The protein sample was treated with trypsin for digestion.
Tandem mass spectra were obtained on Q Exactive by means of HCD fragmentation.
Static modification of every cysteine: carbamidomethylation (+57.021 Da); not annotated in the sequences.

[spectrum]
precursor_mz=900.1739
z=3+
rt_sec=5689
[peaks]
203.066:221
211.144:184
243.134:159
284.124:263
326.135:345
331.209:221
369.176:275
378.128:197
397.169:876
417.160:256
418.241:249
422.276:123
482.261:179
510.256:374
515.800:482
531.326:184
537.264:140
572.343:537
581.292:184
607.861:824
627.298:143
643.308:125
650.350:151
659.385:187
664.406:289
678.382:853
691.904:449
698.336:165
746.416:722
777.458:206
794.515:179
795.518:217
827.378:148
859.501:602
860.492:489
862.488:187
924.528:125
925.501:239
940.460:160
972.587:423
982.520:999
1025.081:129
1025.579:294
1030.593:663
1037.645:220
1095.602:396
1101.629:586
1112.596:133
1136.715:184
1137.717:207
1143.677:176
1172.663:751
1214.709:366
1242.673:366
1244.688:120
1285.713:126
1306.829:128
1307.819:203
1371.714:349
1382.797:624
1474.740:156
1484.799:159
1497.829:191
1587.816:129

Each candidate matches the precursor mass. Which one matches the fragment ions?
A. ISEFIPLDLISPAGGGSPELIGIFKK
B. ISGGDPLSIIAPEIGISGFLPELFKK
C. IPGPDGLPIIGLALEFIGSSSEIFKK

Which one? C, IPGPDGLPIIGLALEFIGSSSEIFKK. Matched b and y ions per candidate: 1 for A, 2 for B and 17 for C.

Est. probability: 0.90
Other possibilities: PIGPDGLPIIGLALEFIGSSSEIFKK - 0.10
Peak annotations, taking the likeliest candidate:
y3 422.276
y5 664.406
y8 925.501
y9 982.520
y10 1095.602
y11 1242.673
y12 1371.714
y13 1484.799
y19(2+) 1025.081
y24(2+) 1244.688
b2 211.144
b6 537.264
b7 650.350
b9 860.492
b11 1030.593
b12 1143.677
b13 1214.709
y21-NH3(2+) 1101.629
y19(2+) M+1 1025.579